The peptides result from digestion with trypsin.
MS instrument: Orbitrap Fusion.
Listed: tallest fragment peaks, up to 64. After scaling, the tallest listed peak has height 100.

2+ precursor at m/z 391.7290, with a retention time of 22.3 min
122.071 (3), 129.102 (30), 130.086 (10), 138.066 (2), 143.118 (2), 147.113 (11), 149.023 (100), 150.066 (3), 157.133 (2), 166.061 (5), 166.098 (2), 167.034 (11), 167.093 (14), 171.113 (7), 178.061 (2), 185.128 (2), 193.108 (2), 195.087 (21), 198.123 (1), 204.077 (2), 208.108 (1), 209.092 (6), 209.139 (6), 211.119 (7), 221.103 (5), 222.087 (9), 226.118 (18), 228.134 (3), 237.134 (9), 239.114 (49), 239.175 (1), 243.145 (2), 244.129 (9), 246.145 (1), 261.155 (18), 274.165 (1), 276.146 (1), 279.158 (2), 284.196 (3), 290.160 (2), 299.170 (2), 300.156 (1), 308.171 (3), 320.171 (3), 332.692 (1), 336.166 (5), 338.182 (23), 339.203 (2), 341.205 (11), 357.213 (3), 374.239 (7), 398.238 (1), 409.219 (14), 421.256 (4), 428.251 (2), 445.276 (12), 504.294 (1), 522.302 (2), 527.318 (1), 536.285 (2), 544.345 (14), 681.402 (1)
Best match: THVALNK - confident
Modified residues: none | Formula: C34H59N11O10 | Mass error: -1.5 ppm | Intensity explained: 56% | Order not fixed by the main ion series: none
Ion assignments: 147.11 = y1; 261.16 = y2; 374.24 = y3; 445.28 = y4; 544.35 = y5; 681.40 = y6; 341.21 = y6^2+; 239.11 = b2; 338.18 = b3; 409.22 = b4; 522.30 = b5; 129.10 = y1-H2O; 130.09 = y1-NH3; 243.15 = y2-H2O; 244.13 = y2-NH3; 357.21 = y3-NH3; 428.25 = y4-NH3; 527.32 = y5-NH3; 332.69 = y6-NH3^2+; 221.10 = b2-H2O; 320.17 = b3-H2O; 504.29 = b5-H2O; 211.12 = a2; 143.12 = VA-CO internal; 157.13 = AL-CO internal; 171.11 = VA internal; 185.13 = AL internal; 209.14 = HV-CO internal; 228.13 = LN internal; 237.13 = HV internal; 284.20 = VAL internal; 299.17 = ALN internal; 308.17 = HVA internal; 398.24 = VALN internal; 421.26 = HVAL internal